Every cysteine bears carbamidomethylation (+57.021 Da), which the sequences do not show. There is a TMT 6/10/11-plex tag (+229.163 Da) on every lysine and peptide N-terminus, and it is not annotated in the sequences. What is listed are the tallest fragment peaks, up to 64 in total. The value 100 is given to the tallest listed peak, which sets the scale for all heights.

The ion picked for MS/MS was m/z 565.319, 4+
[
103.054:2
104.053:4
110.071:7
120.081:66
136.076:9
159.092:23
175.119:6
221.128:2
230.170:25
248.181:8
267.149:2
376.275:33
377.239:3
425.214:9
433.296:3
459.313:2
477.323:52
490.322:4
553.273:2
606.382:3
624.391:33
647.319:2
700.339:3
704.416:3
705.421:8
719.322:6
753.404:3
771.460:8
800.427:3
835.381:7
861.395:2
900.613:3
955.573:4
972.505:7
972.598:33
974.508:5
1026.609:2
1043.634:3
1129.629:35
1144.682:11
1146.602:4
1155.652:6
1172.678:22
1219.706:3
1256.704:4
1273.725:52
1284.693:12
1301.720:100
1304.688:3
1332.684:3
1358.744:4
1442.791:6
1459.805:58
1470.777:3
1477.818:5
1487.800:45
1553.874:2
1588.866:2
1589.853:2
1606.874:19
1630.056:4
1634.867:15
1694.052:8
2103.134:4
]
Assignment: NRKDAEEWFFTK, 0.99
Molecular formula: C96[13C]12H163N22[15N]3O27; Monoisotopic mass: 2257.2464 Da; Protein: Keratin, type I cytoskeletal 14 (KRT14, P02533); Species: Homo sapiens; Neutral mass: 2257.247 Da; Order not fixed by the main ion series: N1-D4
Ion assignments: 120.081: Imm-F, 159.092: Imm-W, 230.170: whole tag, 376.275: y1, 459.313: y2-H2O, 477.323: y2, 606.382: y3-H2O, 624.391: y3, 771.460: y4, 955.573: b4-NH3, 972.598: b4, 1026.609: b5-NH3, 1043.634: b5, 1129.629: prec++, 1144.682: a6, 1155.652: b6-NH3, 1172.678: b6, 1273.725: a7, 1284.693: b7-NH3, 1301.720: b7, 1459.805: a8, 1470.777: b8-NH3, 1487.800: b8, 1606.874: a9, 1634.867: b9

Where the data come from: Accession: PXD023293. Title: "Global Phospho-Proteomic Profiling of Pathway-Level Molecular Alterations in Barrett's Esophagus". Taxonomy: Homo sapiens. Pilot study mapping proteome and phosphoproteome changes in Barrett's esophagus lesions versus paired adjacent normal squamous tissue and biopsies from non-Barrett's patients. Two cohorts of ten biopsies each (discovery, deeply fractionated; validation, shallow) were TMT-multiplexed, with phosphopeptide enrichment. Protein cleavage by trypsin. The instrument used was Q Exactive HF-X. Fragment peaks have been charge-reduced to 1+ wherever their charge could be determined.